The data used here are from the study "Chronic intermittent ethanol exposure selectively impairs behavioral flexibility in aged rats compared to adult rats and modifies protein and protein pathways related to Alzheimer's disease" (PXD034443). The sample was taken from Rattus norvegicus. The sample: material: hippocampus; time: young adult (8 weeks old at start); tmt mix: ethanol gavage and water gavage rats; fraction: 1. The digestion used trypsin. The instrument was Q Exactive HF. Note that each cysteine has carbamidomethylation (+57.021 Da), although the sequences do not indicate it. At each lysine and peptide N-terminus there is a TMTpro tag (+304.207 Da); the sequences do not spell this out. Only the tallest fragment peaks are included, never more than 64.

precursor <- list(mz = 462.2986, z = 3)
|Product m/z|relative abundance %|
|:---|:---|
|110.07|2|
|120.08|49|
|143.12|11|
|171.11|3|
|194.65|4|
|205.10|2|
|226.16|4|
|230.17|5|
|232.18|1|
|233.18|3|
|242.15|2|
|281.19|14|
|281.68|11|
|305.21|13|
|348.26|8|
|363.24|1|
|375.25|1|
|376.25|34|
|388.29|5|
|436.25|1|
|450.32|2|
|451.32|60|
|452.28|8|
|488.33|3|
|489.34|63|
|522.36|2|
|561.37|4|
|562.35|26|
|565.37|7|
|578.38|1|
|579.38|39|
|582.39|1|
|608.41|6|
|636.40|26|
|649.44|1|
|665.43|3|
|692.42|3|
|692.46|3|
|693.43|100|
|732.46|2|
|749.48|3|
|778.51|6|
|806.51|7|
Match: ALFGLQK, 99%
Molecular formula: C53[13C]14H111N11[15N]4O15
Precursor mass error: +0.3 ppm
Share of listed intensity explained: 88%
Protein's organism: Rattus norvegicus
Observed mass: 1383.874 Da
Stretches of unproven order: none
Matched peaks: 451.32 y1, 226.16 y1^2, 579.38 y2, 692.46 y3, 749.48 y4, 375.25 y4^2, 376.25 b1, 489.34 b2, 636.40 b3, 693.43 b4, 806.51 b5, 561.37 y2-H2O, 562.35 y2-NH3, 281.68 y2-NH3^2, 732.46 y4-NH3, 348.26 a1, 608.41 a3, 665.43 a4, 778.51 a5, 143.12 GL-CO internal, 171.11 GL internal, 205.10 FG internal, 242.15 LQ internal, 120.08 imm F, 305.21 cleaved tag